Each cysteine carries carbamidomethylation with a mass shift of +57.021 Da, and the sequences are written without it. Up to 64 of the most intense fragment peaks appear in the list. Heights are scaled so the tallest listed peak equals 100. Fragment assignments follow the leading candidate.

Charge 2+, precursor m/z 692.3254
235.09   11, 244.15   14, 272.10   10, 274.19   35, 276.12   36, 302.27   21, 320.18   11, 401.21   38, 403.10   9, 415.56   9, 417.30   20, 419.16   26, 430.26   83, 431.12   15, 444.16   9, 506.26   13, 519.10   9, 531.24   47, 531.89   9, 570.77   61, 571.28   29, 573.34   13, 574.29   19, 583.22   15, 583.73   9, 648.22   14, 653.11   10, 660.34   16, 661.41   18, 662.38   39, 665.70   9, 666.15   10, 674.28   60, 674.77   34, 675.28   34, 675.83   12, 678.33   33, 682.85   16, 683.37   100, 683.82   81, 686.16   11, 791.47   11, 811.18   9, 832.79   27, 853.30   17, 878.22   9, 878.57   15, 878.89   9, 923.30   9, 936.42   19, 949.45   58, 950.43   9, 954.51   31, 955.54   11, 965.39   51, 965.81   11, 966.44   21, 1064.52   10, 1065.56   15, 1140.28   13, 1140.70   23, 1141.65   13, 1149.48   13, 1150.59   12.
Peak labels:
  430.26 y4
  531.24 y5
  678.33 y6
  791.47 y7
  878.57 y8
  965.39 y9
  1064.52 y10
  320.18 b3
  419.16 b4
  506.26 b5
  853.30 b8
  954.51 b9
  244.15 y2-H2O
  660.34 y6-H2O
  401.21 b4-H2O
  936.42 b9-H2O
  683.37 precursor-H2O 2+
  431.12 y4 M+1
  955.54 b9 M+1
ID: SMTVSSIM(+15.99)TPADK (firm, 99%)
PTMs: oxidation on M8; Intensity explained: 38%; Cleavages seen: 7 of 12; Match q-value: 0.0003; Organism: Prymnesium parvum; Measured neutral mass: 1382.636 Da

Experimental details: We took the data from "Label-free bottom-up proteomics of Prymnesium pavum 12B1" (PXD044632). In terms of species, the sample is from Prymnesium parvum. The protease here was trypsin. Recorded with CID fragmentation (instrument: Orbitrap Fusion). Fragment m/z values are accurate only to about 0.5.